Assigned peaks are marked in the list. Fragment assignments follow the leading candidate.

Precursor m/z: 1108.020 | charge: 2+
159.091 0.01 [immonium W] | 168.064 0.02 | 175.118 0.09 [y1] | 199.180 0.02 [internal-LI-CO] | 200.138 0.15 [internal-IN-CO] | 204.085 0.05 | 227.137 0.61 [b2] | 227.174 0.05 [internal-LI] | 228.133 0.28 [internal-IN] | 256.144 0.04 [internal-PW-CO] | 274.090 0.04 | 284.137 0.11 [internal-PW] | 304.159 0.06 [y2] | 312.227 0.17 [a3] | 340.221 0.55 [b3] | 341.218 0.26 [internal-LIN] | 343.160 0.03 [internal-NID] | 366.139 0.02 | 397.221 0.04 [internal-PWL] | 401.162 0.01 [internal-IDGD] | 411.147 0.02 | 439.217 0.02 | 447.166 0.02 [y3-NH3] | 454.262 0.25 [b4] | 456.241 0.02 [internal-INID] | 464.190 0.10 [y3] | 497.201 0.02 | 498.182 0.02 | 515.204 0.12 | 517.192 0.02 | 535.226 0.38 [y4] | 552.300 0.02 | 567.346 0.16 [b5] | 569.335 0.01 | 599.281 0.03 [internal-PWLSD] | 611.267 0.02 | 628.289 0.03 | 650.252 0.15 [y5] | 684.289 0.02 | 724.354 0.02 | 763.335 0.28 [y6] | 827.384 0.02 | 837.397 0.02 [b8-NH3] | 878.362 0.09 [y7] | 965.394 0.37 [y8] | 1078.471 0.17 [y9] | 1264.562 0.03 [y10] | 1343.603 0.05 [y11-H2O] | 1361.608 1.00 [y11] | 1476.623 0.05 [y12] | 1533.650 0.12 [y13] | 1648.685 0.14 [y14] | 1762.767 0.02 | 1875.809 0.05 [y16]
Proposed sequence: [+42.0106]-ALINIDGDPWLSDLDAC[+57.0215]ER (prob. 99%)
Mods: acetylation on the N-terminus and carbamidomethylation on C17; Explained intensity: 92%; Backbone bonds with an ion: 17 of 18; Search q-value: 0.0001; Neutral mass: 2214.025 Da; Residues the ladder does not order: A1-L2

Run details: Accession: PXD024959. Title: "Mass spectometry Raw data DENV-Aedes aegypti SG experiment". The study's record names Aedes aegypti and Dengue virus. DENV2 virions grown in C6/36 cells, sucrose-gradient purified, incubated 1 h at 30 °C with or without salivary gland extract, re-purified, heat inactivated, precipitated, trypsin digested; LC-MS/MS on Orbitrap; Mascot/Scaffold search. The peptides come from proteins digested with trypsin.